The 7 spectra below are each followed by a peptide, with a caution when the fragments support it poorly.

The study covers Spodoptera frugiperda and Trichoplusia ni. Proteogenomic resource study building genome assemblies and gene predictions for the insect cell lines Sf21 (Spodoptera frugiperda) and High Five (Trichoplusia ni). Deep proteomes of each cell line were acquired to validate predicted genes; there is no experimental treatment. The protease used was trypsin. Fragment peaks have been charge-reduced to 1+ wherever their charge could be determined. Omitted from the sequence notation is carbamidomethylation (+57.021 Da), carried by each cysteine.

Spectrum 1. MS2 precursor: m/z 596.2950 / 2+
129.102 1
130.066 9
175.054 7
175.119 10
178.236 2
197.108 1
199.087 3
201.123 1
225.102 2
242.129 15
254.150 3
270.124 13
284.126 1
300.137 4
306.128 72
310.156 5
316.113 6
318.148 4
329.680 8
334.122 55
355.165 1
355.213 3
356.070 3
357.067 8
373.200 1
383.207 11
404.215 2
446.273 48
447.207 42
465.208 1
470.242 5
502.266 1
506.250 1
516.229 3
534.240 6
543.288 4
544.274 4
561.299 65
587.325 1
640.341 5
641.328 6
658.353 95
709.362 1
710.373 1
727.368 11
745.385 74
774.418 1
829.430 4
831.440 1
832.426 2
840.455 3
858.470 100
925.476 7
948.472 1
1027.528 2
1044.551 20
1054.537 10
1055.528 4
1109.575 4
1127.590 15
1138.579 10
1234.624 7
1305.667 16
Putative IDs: unknown

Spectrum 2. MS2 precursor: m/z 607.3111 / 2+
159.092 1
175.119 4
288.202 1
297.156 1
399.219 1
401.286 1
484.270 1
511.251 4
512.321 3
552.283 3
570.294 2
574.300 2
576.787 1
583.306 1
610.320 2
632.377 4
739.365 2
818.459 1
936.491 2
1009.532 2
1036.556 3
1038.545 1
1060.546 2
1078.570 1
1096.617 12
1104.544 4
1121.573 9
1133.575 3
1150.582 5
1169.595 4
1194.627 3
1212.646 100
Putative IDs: not identified

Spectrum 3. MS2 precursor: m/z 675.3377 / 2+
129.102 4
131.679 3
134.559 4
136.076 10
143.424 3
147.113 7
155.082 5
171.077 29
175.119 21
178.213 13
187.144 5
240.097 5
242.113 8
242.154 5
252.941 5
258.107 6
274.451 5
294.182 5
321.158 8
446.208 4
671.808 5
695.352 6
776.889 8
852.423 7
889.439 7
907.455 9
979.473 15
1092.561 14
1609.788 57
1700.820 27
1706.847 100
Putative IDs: unknown

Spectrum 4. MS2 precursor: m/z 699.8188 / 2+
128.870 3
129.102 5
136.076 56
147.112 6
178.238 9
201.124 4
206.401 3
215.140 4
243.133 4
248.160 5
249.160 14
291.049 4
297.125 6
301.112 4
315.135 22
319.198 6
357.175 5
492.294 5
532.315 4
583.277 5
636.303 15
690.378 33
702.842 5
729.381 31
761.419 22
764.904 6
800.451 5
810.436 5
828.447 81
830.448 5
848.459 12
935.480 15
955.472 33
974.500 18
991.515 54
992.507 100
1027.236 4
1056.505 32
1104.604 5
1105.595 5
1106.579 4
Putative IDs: unassigned

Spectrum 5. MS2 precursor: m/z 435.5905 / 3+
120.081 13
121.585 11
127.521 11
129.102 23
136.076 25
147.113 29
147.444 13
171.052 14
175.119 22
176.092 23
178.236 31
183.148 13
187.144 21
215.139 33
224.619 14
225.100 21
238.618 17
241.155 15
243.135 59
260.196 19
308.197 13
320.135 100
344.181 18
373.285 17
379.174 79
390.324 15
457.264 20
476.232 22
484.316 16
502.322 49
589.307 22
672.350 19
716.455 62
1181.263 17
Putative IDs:
  EIEEFRKLLK | less likely
Matched peaks: b2 at 243.14, a2 at 215.14, y1 at 147.11, y1-H2O at 129.10, y3²⁺ at 187.14, y2 at 260.20, a3 at 344.18, y3 at 373.29, Imm-F at 120.08

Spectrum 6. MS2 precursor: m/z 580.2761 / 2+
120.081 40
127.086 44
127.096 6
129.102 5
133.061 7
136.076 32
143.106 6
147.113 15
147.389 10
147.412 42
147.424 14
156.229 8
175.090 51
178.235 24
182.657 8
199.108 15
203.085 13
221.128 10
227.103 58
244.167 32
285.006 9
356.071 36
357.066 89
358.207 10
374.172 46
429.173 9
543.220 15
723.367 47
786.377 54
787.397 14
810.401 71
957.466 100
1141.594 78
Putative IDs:
  AMFSGNYIEK | highly likely
Monoisotopic mass: 1158.5379 Da | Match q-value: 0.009 | Organism: Trichoplusia ni | Residues the ladder does not order: A1-M2, G5-E9
Matched peaks: y8 at 957.47, y7 at 810.40, a2 at 175.09, y6 at 723.37, Imm-F at 120.08, Imm-Y at 136.08, y1 at 147.11, b2 at 203.09, y1-H2O at 129.10

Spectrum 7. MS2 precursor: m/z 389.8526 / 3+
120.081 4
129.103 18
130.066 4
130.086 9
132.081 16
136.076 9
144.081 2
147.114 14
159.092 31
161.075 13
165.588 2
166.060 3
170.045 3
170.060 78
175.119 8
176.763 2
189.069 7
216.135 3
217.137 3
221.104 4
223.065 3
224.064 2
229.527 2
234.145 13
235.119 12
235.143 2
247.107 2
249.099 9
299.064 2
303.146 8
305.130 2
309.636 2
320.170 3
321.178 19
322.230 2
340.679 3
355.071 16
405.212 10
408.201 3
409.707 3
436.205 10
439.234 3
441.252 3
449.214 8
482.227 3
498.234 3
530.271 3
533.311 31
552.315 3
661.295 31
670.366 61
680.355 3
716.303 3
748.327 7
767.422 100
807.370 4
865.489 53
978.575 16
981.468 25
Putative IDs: no confident match